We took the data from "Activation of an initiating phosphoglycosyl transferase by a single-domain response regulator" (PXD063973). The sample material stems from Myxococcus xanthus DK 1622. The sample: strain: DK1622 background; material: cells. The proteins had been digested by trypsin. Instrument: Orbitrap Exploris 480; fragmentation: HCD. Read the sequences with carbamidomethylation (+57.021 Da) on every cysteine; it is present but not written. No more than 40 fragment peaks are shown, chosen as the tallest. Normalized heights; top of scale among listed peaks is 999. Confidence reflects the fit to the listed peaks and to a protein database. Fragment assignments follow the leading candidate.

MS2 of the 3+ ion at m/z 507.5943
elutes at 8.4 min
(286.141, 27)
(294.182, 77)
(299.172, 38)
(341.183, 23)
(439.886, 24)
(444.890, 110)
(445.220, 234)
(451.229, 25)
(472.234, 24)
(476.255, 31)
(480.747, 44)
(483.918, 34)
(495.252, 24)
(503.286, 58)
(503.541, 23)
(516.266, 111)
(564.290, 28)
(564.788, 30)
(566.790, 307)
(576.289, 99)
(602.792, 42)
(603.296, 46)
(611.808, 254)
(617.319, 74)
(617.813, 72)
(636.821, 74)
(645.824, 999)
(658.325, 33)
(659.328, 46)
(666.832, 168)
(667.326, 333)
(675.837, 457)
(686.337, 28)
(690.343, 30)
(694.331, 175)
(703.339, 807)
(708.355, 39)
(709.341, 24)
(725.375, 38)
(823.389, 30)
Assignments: y2+ 294.182 | y6+ 823.389 | y9++ 576.289 | y10++ 611.808 | y11++ 675.837 | y12++ 725.375 | y12+++ 483.918 | b3+ 299.172 | y10-NH3++ 603.296 | y11-H2O++ 666.832 | y11-NH3++ 667.326 | b7-NH3++ 341.183
ID: AVQAAEKDREEFK - almost certain, 99%
Molecular formula: C65H105N19O23
Precursor mass error: -1.3 ppm
Matched intensity: 31%
Bonds covered: 6 of 12
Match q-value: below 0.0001
Neutral mass: 1519.761 Da
Order not fixed by the main ion series: A5-K7, D8-E11, F12-K13